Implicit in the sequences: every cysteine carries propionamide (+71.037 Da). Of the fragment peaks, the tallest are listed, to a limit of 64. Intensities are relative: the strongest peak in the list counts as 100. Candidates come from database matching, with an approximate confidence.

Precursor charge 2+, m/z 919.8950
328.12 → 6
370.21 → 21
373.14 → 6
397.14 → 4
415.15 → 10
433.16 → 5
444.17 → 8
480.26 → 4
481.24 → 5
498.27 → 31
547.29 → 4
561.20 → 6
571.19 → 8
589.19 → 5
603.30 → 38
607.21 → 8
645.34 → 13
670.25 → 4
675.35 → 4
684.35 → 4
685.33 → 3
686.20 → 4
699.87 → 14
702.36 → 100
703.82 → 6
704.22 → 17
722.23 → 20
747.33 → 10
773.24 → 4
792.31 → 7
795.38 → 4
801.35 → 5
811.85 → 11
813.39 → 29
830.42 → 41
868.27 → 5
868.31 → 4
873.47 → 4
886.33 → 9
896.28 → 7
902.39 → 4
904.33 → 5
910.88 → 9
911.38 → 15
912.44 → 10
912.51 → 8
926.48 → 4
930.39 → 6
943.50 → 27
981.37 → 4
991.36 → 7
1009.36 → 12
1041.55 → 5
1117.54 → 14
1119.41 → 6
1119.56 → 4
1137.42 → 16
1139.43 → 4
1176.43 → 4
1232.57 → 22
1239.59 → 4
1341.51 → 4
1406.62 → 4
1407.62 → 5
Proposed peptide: ESESCDCLQGFQLTH (prob. 0.99)
Modified residues: only the fixed ones; Elemental formula: C75H115N21O29S2; Calculated mass: 1837.7611 Da; Precursor error: +7.8 ppm; Explained intensity: 73%; Bonds covered: 11 of 14; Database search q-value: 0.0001
Peak identities: 328.12 (b3-H2O), 370.21 (y3), 415.15 (b4-H2O), 433.16 (b4), 480.26 (y4-H2O), 481.24 (y4-NH3), 498.27 (y4), 589.19 (b5-H2O), 607.21 (b5), 645.34 (y5), 684.35 (y6-H2O), 685.33 (y6-NH3), 702.36 (y6), 703.82 (y11++), 704.22 (b6-H2O), 722.23 (b6), 747.33 (y12++), 811.85 (y13++), 813.39 (y7-NH3), 830.42 (y7), 896.28 (b7), 910.88 (precursor-H2O++), 911.38 (precursor-NH3++), 926.48 (y8-NH3), 943.50 (y8), 981.37 (a8), 991.36 (b8-H2O), 1009.36 (b8), 1117.54 (y9), 1119.41 (b9-H2O), 1137.42 (b9), 1176.43 (b10-H2O), 1232.57 (y10), 1341.51 (b11), 1406.62 (y11), 1407.62 (y11 M+1)

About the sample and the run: Derived from Homo sapiens. Conditions of this sample: material: cerebral cortex; clinical group: Alzheimer disease; extract: sarkosyl-insoluble fraction. The digestion used trypsin. MS/MS acquired on timsTOF Pro.